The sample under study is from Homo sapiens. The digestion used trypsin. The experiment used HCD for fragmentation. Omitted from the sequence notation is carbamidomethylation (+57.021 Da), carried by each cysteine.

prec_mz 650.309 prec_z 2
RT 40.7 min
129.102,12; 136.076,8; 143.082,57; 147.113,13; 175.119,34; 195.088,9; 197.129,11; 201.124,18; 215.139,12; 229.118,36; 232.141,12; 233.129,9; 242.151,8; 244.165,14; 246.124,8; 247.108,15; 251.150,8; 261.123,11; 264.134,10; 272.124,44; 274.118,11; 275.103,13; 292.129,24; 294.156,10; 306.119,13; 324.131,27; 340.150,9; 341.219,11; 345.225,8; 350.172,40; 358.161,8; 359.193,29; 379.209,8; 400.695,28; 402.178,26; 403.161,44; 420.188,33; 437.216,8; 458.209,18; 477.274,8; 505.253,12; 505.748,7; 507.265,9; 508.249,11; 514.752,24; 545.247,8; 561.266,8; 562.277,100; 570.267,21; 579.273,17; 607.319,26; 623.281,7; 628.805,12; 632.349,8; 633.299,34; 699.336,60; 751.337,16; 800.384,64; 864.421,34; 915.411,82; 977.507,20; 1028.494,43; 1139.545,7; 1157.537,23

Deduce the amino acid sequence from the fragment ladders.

A precursor at m/z 650.309 with charge 2+ means a neutral mass of 1298.603 Da.

The y series goes from the C-terminus, and its starting value is water plus a proton (19.018):
y1 175.119: +156.101 = R
y3 345.225: +170.106 = a gap (could be A + V, or G + L/I, in either order)
y4 505.253: +160.028 = C(+57.02)
y5 562.277: +57.024 = G
y6 699.336: +137.059 = H
y7 800.384: +101.048 = T
y8 915.411: +115.027 = D
y9 1028.494: +113.083 = L/I
y10 1157.537: +129.043 = E
Taking the last y ion from MH+ leaves 142.07 = a gap consistent with A + A

We read the b series from the N-terminus, starting from a proton (1.007):
b ion 143.082: +142.075 = a gap consistent with A + A
b ion 272.124: +129.042 = E

These steps get as far as <142.075>ELDTHGC<170.106>R, leaving the gaps open. Any L could be I.

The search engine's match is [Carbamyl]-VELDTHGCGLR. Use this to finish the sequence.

Gap 142.075 -> [Carbamyl]-V (142.074)
Gap 170.106 -> GL (170.106)
The whole peptide comes to 1298.604 Da, against 1298.603 measured.

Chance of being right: 99%
Labelled peaks:
  175.119 y1
  345.225 y3
  505.253 y4
  562.277 y5
  699.336 y6
  350.172 y6++
  800.384 y7
  400.695 y7++
  915.411 y8
  458.209 y8++
  1028.494 y9
  514.752 y9++
  1157.537 y10
  579.273 y10++
  143.082 b1
  272.124 b2
  545.247 y5-NH3
  505.748 y9-H2O++
  570.267 y10-H2O++
  195.088 HG internal
  201.124 LD-CO internal
  229.118 LD internal
  340.150 ELD-H2O internal
  358.161 ELD internal